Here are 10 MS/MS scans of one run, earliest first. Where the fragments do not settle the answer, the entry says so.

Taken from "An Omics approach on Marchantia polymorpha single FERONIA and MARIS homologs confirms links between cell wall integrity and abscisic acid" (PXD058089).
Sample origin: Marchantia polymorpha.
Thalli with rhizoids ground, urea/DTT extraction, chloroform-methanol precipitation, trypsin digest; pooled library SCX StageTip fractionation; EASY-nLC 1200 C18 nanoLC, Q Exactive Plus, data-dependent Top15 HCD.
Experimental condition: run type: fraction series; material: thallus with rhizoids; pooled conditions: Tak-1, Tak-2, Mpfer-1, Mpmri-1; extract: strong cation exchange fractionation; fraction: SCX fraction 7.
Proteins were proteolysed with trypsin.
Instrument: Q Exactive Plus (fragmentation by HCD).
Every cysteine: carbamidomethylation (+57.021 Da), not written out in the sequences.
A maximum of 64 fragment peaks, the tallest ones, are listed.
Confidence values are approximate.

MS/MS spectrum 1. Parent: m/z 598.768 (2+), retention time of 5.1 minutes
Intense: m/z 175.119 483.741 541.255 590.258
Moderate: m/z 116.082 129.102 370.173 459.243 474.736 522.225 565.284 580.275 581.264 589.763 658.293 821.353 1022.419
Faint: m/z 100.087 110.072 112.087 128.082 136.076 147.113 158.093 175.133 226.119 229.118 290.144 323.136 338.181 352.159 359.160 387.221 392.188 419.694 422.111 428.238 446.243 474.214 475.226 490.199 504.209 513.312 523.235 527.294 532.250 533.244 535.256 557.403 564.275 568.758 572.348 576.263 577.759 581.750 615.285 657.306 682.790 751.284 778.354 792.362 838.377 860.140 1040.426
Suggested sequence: DDKYGGDRDR, 95%
Share of listed intensity explained: 61%
Measured neutral mass: 1195.521 Da
Peak annotations:
112.09 immonium R-NH3
136.08 immonium Y
158.09 y1-NH3
175.12 y1
290.14 y2
359.16 b3
419.69 y7^2
428.24 y3-H2O
446.24 y3
474.74 y8-H2O^2
475.23 y8-NH3^2
483.74 y8^2
504.21 b4-H2O
522.23 b4
532.25 y9-H2O^2
541.26 y9^2
589.76 precursor-H2O^2
590.26 precursor-NH3^2
657.31 y6-H2O
658.29 y6-NH3
751.28 b7
821.35 y7-NH3
838.38 y7
1022.42 b9

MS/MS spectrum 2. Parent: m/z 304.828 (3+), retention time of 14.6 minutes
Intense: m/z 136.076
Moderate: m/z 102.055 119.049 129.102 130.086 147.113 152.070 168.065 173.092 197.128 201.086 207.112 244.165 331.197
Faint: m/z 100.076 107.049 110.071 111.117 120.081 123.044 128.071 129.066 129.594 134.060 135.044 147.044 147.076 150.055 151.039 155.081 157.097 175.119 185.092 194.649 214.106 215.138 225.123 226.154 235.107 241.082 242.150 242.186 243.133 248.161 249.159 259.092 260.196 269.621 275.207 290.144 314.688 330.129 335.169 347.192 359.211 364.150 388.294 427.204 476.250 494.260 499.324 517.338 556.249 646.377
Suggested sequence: EILEHDR as its M+1 isotope, 40%; or LSREHDR, 10%; or other, 50%
The evidence is split between these peptides.
Measured neutral mass: 911.462 Da (M+1 peak)
Peak annotations (first sequence):
102.06 a1
110.07 immonium H
175.12 y1
214.11 y3^2
215.14 a2
225.12 b2-H2O
243.13 b2
269.62 y4-H2O^2
290.14 y2
335.17 y5^2
427.20 y3
556.25 y4

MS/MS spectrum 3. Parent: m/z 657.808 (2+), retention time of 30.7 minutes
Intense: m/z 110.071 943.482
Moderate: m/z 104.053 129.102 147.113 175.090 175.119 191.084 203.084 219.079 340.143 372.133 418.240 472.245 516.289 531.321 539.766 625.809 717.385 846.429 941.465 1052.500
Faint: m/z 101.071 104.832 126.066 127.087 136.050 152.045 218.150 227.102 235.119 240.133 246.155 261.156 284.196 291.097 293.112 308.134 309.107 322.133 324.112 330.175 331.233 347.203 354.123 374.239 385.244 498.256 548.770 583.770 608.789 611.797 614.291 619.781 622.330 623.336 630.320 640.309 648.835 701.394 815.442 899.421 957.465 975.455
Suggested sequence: not identified
Measured neutral mass: 1313.601 Da

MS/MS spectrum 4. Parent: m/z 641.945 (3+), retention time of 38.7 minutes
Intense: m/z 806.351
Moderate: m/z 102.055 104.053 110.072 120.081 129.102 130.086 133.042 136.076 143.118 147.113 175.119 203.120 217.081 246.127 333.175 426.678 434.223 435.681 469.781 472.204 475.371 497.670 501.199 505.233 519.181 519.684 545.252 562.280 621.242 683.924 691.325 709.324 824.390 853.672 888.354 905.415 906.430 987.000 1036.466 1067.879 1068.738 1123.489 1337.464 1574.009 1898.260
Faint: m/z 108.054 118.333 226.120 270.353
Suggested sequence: QM[Oxidation]HPGAYSMVDEQTGEK, 99%
Share of listed intensity explained: 53%
Protein match: DEAD-box RNA helicase (AXG93_3310s1060, A0A176W0W1)
Location: 128-144
Measured neutral mass: 1922.813 Da
Peak annotations:
102.06 immonium E
104.05 immonium M
110.07 immonium H
129.10 y1-H2O
130.09 y1-NH3
136.08 immonium Y
147.11 y1
226.12 int PGA
333.18 y3
434.22 y4
435.68 b8-H2O^2
472.20 int VDEQ
501.20 b9-H2O^2
545.25 y5-NH3
562.28 y5
621.24 b6-NH3
691.33 y6
806.35 y7
888.35 b8
905.42 y8
1036.47 y9
1123.49 y10

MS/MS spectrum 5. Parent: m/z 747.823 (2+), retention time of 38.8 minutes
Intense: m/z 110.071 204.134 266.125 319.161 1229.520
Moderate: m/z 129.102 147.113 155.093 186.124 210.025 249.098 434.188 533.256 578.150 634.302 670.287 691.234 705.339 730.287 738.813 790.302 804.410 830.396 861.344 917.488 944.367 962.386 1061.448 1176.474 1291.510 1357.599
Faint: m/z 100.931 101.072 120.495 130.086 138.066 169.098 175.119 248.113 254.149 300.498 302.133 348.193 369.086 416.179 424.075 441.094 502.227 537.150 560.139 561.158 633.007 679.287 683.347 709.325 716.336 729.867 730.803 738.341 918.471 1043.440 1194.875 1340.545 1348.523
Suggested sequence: not identified
Measured neutral mass: 1493.631 Da

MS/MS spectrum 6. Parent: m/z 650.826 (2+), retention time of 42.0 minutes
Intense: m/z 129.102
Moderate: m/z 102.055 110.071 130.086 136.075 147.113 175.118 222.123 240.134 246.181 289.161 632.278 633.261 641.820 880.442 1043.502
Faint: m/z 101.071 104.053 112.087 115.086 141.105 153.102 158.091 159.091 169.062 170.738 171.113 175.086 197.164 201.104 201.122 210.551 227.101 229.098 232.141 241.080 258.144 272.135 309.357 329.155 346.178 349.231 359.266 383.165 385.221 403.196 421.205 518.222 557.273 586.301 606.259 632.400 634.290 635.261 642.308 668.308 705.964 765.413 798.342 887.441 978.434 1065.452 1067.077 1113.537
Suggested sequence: EKYDENYLVK, 98%
Share of listed intensity explained: 51%
Measured neutral mass: 1299.637 Da
Peak annotations:
102.06 a1
129.10 y1-H2O
130.09 y1-NH3
136.08 immonium Y
147.11 y1
240.13 b2-H2O
246.18 y2
258.14 b2
359.27 y3
403.20 b3-H2O
421.21 b3
518.22 b4-H2O
586.30 y9^2
641.82 precursor-H2O^2
642.31 precursor-NH3^2
765.41 y6
880.44 y7
1043.50 y8

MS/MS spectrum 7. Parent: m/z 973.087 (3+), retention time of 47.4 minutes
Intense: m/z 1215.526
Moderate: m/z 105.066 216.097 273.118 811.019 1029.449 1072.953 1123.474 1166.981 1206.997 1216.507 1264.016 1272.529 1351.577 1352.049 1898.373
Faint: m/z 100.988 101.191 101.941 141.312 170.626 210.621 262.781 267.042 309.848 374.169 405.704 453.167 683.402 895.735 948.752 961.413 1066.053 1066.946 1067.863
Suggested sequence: SQGTNPSTSNGASGEDGYSEGFTREPER, 90%
Share of listed intensity explained: 56%
Protein match: SEC7 domain-containing protein (AXG93_2446s1170, A0A176W8N8)
Location: 279-306
Measured neutral mass: 2916.239 Da
Peak annotations:
216.10 b2
273.12 b3
374.17 b4
1029.45 y19^2
1072.95 y20^2
1123.47 y21^2
1166.98 y22^2
1207.00 y23-NH3^2
1215.53 y23^2
1264.02 y24-NH3^2
1272.53 y24^2
1351.58 y26^2

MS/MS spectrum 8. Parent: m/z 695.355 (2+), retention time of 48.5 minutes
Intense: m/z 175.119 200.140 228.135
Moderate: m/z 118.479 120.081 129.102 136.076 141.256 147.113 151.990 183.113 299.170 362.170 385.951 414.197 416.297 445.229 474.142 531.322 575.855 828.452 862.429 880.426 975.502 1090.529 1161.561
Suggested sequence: unknown
Measured neutral mass: 1388.695 Da

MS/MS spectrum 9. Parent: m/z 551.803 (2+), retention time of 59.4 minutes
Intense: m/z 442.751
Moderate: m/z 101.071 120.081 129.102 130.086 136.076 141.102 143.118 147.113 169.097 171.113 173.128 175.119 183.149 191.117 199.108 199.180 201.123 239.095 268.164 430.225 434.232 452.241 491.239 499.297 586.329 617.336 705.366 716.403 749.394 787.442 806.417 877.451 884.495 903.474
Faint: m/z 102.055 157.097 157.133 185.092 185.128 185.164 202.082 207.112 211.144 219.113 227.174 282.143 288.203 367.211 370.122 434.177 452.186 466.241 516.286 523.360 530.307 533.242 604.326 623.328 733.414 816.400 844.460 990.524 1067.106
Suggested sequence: AFPAVSNLQR, 98%
Share of listed intensity explained: 37%
Measured neutral mass: 1101.591 Da
Peak annotations:
101.07 immonium Q
120.08 immonium F
175.12 y1
191.12 a2
219.11 b2
268.16 int PAV
442.75 y8^2
516.29 y9^2
530.31 y4
617.34 y5
716.40 y6
787.44 y7
884.50 y8

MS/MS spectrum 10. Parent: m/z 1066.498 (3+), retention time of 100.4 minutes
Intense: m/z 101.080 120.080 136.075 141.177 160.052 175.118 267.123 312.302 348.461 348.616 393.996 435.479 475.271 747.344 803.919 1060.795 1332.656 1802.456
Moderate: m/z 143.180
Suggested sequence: not identified
Measured neutral mass: 3196.472 Da